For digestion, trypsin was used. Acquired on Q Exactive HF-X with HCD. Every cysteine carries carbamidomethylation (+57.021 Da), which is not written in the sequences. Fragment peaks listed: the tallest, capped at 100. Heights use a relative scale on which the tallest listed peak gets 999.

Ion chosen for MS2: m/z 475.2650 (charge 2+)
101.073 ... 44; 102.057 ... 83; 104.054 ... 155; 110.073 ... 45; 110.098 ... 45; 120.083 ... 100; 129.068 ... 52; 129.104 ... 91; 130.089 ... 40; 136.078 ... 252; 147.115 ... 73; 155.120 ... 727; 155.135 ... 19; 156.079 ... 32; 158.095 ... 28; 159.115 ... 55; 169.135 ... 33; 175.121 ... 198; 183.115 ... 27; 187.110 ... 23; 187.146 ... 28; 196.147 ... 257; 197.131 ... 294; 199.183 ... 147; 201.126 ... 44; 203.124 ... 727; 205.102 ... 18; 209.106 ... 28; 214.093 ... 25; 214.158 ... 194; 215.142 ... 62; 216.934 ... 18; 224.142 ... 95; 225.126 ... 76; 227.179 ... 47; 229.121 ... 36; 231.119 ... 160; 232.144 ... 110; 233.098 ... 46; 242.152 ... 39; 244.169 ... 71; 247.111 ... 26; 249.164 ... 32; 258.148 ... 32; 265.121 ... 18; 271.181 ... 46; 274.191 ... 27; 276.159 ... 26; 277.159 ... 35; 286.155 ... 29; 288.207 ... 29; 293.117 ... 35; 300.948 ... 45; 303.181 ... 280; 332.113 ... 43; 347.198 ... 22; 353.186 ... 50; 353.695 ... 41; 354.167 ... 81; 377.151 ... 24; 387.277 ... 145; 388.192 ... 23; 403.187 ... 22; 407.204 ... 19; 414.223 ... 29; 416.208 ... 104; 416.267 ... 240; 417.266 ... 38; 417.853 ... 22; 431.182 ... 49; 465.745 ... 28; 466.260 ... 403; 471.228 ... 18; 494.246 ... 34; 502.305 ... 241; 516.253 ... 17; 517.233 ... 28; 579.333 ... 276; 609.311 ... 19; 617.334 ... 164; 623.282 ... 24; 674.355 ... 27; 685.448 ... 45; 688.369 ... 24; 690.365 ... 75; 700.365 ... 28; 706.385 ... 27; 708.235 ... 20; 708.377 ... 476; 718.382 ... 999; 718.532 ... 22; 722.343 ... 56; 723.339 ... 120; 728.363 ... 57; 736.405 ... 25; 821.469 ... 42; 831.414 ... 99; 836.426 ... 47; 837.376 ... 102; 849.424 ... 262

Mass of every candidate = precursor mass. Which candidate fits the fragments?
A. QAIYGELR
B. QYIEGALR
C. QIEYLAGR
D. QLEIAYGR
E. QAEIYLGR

Final answer: C, QIEYLAGR. How many b and y ions does each candidate match? 2 for A, 3 for B, 8 for C, 6 for D and 3 for E.

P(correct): 0.99
Ions assigned:
* 718.382 = b6
* 708.377 = y6
* 466.260 = p-18^2
* 303.181 = y3
* 579.333 = y5
* 136.078 = imm. Y
* 416.267 = y4
* 175.121 = y1
* 214.158 = a2
* 232.144 = y2
* 224.142 = b2-18
* 102.057 = imm. E
* 354.167 = b3-17
* 225.126 = b2-17
* 690.365 = y6-18
* 353.186 = b3-18
* 101.073 = a1
* 821.469 = y7
* 242.152 = b2
* 286.155 = y3-17
* 517.233 = b4-17
* 158.095 = y1-17
* 516.253 = b4-18
Probable second peptide in the scan: VMTDDVIR (2+), giving b2 231.119, y2 288.207, y3 387.277, y4 502.305, y5 617.334, y7 849.424